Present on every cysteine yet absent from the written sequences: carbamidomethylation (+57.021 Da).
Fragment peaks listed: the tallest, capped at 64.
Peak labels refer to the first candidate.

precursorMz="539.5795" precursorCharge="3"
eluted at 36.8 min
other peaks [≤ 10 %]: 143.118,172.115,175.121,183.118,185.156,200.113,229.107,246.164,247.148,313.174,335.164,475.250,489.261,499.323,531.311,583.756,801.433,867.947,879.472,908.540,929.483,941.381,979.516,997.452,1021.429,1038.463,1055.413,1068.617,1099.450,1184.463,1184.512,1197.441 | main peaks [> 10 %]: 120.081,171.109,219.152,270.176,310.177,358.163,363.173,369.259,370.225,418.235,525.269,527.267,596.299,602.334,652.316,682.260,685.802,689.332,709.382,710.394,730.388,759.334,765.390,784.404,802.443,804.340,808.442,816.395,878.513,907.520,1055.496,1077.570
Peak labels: 120.081 -> immonium F; 175.121 -> y(1); 219.152 -> a(2); 247.148 -> b(2); 363.173 -> y(3); 583.756 -> y(10)-H2O^2; 685.802 -> y(11)^2; 689.332 -> y(6); 759.334 -> y(12)^2; 804.340 -> y(7); 1038.463 -> y(9)-NH3; 1055.496 -> y(9); 1184.512 -> y(10)
Suggested sequence: VFWENHDPTQGMR, probability 99%
Modified residues: none | Molecular formula: C71H101N21O21S | Calculated monoisotopic mass: 1615.7202 Da | Error: -2.2 ppm | Intensity explained: 26% | Cleavages seen: 8 of 12 | Observed mass: 1615.717 Da

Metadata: The peptides result from digestion with trypsin.